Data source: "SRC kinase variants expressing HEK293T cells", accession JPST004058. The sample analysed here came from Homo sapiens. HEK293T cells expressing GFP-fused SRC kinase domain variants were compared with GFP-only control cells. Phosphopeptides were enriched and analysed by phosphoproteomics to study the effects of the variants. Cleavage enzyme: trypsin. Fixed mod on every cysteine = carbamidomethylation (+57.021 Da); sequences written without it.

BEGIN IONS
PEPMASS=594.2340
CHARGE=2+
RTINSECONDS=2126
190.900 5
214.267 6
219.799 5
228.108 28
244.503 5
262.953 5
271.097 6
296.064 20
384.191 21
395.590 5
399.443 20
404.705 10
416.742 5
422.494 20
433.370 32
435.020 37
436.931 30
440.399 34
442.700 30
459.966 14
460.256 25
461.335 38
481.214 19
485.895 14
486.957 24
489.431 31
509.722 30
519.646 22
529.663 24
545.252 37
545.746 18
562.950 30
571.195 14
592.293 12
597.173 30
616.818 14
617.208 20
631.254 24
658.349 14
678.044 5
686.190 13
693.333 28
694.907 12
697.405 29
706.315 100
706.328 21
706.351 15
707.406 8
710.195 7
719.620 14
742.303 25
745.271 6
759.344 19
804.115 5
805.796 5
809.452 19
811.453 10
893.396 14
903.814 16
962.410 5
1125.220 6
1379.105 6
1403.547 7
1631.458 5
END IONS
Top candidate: AGS(+79.97)WDMDGLR (confidence 0.99)
Modified residues: phosphorylation on S3
Molecular formula: C46H71N14O19PS
Error: +4.7 ppm
Intensity explained: 23%
Cleavages seen: 4 of 9
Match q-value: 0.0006
Protein match: Homeobox protein Hox-D13 (HOXD13, P35453)
Taxon: Homo sapiens
Order not shown by the fragments: A1-S3, D7-R10
Labelled peaks: 296.064 b3; 460.256 y4; 481.214 y8-H3PO4++; 509.722 y9-H3PO4++; 545.252 precursor-H3PO4++; 597.173 b5; 706.315 y6; 710.195 b6-H2O; 745.271 b7-H3PO4